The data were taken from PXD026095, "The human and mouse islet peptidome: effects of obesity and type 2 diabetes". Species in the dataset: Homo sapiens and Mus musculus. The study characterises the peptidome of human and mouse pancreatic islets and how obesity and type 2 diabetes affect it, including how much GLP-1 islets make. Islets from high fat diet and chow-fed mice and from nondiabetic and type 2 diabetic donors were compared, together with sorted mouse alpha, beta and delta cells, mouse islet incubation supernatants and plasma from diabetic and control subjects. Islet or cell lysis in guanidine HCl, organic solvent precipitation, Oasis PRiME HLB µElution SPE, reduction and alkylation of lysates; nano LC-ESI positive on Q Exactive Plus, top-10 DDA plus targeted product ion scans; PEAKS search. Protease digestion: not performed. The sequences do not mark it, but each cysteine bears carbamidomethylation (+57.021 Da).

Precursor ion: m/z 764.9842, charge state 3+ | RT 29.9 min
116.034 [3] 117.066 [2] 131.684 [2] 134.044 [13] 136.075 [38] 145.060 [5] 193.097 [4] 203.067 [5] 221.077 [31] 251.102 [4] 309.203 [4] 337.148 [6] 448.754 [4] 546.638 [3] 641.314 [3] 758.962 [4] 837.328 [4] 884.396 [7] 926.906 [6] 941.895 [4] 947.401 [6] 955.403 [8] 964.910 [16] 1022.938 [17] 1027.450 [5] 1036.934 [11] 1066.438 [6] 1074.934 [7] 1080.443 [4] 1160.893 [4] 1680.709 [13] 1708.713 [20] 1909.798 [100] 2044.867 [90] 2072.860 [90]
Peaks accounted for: 116.034 y1-H2O, 117.066 a2, 134.044 y1, 136.075 immonium Y, 145.060 b2, 203.067 y2-H2O, 221.077 y2, 251.102 int. YS, 926.906 b18++, 955.403 b19++, 964.910 y18++, 1036.934 b20++, 1066.438 y20-NH3++, 1074.934 y20++, 1080.443 b21++, 1708.713 b16, 1909.798 b19, 2044.867 a20, 2072.860 b20
Candidate sequences:
#1 SGGYGGSRDYYSSRSQSGGYSD (fairly confident, 90%)
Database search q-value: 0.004
Protein match: Cold-inducible RNA-binding protein (CIRBP, Q14011)
Location: 132-153
Stretches of unproven order: S1-G2, G3-Y4, G5-Q16, S17-G18